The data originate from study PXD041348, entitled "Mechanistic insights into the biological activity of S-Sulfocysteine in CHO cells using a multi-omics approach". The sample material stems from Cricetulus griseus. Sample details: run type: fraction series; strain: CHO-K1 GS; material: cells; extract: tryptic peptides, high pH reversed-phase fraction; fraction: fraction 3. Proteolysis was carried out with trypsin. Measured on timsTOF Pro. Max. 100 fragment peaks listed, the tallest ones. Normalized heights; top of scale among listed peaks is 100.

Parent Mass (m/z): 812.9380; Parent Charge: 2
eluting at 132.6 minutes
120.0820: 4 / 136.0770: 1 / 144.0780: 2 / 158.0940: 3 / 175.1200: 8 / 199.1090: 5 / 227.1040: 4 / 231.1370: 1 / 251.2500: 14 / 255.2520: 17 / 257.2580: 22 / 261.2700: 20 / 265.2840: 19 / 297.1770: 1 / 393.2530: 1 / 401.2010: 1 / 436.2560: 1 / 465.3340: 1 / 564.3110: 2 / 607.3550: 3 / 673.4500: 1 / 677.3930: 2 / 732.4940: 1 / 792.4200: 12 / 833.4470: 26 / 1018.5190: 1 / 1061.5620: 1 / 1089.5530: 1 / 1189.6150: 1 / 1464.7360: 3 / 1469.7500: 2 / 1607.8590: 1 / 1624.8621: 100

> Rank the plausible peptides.
(tmtpro)-MQIDPEAFITR
Confidence: 99%
Next best: none in contention

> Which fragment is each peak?
175.12 → y1
607.36 → y5
833.45 → y7
1061.56 → y9
1189.62 → y10
436.26 → b1
564.31 → b2
677.39 → b3
792.42 → b4
1018.52 → b6
1089.55 → b7
158.09 → y1-NH3
1624.86 → precursor
120.08 → imm F